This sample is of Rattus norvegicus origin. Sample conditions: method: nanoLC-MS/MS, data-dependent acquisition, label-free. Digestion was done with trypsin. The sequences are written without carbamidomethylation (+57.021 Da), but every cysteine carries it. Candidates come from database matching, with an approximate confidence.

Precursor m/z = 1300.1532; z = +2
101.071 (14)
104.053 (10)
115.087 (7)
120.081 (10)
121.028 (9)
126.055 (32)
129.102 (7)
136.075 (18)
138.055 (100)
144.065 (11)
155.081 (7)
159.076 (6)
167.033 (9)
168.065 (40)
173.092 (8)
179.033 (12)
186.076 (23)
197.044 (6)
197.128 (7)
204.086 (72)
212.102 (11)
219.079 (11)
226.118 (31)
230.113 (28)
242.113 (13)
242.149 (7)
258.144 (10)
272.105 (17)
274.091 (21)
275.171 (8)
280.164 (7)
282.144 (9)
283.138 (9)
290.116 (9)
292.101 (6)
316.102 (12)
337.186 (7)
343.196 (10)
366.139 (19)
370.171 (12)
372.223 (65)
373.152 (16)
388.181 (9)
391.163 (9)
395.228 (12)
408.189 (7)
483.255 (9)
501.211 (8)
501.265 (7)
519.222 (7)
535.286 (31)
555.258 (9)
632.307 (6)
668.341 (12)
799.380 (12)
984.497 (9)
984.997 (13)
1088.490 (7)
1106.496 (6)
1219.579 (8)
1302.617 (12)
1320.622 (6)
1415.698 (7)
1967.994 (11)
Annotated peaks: 275.171 y2 +QK, 372.223 y3 +P, 535.286 y4 +Y, 1967.994 y17, 984.497 y17++, 219.079 b2 +MS, 290.116 b3 +A, 391.163 b4 +T, 519.222 b5 +Q, 632.307 b6 +L, 129.102 y1-H2O, 258.144 y2-NH3, 272.105 b3-H2O, 373.152 b4-H2O, 501.211 b5-H2O, 282.144 int. PPS, 343.196 int. TQL, 388.181 int. SATQ, 395.228 int. LPPS, 555.258 int. PPSLC, 668.341 int. PPSLCL, 101.071 imm(Q), 104.053 imm(M), 136.075 imm(Y), 984.997 y17++ 13C
Candidate peptides:
- MSATQLPPSLCLMGSYLTIYPQK, 90%
Mods: only the fixed ones; Calculated mass: 2598.2896 Da; Mass error: +0.9 ppm; Bond coverage: 8 of 22; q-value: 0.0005; Protein's organism: Rattus norvegicus; Neutral mass: 2598.292 Da; Order not shown by the fragments: M1-S2, P7-I19, Q22-K23